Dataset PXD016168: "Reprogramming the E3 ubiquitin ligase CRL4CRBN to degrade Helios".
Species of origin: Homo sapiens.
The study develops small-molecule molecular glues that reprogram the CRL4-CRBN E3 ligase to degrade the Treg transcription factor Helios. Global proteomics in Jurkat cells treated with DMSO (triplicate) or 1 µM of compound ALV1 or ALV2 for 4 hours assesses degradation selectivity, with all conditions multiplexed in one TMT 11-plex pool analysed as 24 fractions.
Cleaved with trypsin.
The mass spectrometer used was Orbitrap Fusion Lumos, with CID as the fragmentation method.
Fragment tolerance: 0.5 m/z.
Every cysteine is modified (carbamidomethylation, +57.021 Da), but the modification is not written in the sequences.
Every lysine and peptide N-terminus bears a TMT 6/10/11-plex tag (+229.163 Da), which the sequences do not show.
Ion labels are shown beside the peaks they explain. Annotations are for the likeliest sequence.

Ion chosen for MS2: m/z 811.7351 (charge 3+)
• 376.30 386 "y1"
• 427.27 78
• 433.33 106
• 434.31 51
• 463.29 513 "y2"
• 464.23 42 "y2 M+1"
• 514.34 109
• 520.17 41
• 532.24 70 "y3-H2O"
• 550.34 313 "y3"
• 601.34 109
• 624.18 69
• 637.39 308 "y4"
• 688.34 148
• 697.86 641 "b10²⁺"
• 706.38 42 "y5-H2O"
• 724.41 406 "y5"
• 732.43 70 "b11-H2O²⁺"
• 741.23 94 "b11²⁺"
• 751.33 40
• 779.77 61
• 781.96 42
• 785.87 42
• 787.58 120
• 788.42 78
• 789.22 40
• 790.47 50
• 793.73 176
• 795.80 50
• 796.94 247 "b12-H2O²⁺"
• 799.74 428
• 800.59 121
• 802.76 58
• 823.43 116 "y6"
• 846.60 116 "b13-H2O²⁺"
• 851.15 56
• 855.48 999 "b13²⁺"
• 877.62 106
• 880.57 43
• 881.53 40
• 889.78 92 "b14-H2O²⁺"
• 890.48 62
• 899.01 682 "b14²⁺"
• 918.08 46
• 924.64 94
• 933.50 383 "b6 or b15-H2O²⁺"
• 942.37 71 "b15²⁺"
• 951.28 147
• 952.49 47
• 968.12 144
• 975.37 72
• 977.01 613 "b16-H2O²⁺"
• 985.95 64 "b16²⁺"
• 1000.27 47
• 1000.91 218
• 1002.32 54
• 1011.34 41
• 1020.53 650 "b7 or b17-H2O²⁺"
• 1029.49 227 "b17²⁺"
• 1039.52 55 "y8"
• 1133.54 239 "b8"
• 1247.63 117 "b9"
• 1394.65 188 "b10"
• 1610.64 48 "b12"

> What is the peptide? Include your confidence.
* IEGDCESLNFSEVSSSSK - near certain

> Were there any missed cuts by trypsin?
There are none.

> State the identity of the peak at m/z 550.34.
The ion at m/z 550.34 is y3, corresponding to the last 3 residues (SSK), charge 1+.

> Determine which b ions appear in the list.
b8, b9, b10, b11, b12, b13, b14, b15, b16 and b17.